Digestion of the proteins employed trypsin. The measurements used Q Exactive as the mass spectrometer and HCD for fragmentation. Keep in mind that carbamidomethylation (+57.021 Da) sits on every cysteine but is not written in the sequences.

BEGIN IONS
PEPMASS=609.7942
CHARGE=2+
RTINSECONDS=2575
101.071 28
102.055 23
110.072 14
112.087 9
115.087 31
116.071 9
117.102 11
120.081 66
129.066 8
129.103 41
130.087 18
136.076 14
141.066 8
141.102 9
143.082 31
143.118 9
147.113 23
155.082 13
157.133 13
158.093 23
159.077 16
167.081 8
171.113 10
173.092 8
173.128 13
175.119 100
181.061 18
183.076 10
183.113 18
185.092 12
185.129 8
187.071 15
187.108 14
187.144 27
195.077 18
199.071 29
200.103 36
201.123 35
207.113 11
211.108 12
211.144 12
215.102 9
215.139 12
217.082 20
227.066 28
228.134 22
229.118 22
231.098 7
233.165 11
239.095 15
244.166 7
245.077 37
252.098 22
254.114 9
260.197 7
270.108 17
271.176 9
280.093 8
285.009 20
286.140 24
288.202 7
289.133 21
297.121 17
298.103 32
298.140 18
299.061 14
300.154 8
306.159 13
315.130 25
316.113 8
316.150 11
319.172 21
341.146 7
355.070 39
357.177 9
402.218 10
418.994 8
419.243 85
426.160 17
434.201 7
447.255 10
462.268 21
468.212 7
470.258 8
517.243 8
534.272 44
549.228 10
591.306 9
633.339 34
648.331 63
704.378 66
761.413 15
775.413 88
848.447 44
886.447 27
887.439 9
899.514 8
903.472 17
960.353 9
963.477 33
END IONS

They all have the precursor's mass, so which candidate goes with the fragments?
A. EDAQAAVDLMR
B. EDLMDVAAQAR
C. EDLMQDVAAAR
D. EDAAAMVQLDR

It's A: EDAQAAVDLMR. For the b and y ions, the match counts are 10 for A, 2 for B, 2 for C and 5 for D.

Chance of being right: 0.99
Peak annotations:
y1 175.119
y2 306.159
y3 419.243
y4 534.272
y5 633.339
y6 704.378
y7 775.413
y8 903.472
b2 245.077
b3 316.113
y1-NH3 158.093
y2-NH3 289.133
y3-NH3 402.218
y4-NH3 517.243
y8-NH3 886.447
b2-H2O 227.066
b3-H2O 298.103
b4-H2O 426.160
a1 102.055
a2 217.082
internal-AVD 286.140
internal-DAQ 315.130
internal-AAVD 357.177
immonium Q 101.071
immonium R-NH3 112.087